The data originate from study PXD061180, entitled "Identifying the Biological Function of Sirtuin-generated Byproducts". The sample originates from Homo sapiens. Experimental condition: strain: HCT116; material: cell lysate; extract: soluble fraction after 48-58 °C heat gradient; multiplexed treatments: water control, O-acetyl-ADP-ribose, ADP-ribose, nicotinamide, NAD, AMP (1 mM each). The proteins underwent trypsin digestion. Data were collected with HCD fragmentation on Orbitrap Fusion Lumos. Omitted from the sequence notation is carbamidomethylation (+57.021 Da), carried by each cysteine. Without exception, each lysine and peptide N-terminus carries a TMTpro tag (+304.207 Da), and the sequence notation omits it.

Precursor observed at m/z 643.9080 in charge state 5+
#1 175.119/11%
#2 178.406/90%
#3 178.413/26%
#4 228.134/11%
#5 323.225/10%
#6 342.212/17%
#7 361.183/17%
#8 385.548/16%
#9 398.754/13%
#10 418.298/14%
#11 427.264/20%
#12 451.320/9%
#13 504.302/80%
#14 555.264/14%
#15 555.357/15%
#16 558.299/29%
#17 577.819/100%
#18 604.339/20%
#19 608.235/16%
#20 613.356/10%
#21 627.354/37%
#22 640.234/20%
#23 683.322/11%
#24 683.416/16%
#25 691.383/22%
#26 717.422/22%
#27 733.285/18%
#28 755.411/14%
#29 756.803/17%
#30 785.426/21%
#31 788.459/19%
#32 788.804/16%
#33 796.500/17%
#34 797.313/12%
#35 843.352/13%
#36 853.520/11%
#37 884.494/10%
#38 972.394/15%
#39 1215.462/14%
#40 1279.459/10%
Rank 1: IHQIGPGM[+15.9949]VQQIQSVCM[+15.9949]ECQGHGER
Probability correct: 99%
PTMs: oxidation on M8 and oxidation on M17
Mass error: -0.9 ppm
Explained intensity: 66%
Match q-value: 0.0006
Protein: DnaJ homolog subfamily A member 1 (DNAJA1, P31689)
Protein positions: 162-186
Peak labels:
#1 175.119/11% y1
#2 178.406/90% n/a
#3 178.413/26% n/a
#4 228.134/11% internal VQ
#5 323.225/10% n/a
#6 342.212/17% b3^2+
#7 361.183/17% y3
#8 385.548/16% n/a
#9 398.754/13% b4^2+
#10 418.298/14% b1
#11 427.264/20% b5^2+
#12 451.320/9% n/a
#13 504.302/80% b7^2+
#14 555.264/14% y5
#15 555.357/15% b2
#16 558.299/29% n/a
#17 577.819/100% b8^2+
#18 604.339/20% n/a
#19 608.235/16% y10-CH4SO^2+
#20 613.356/10% n/a
#21 627.354/37% b9^2+
#22 640.234/20% y10^2+
#23 683.322/11% y6
#24 683.416/16% b3
#25 691.383/22% b10^2+
#26 717.422/22% n/a
#27 733.285/18% y12^2+
#28 755.411/14% b11^2+
#29 756.803/17% n/a
#30 785.426/21% n/a
#31 788.459/19% n/a
#32 788.804/16% y13-NH3^2+
#33 796.500/17% b4
#34 797.313/12% y13^2+
#35 843.352/13% y7
#36 853.520/11% b5
#37 884.494/10% n/a
#38 972.394/15% y8
#39 1215.462/14% y10-CH4SO
#40 1279.459/10% y10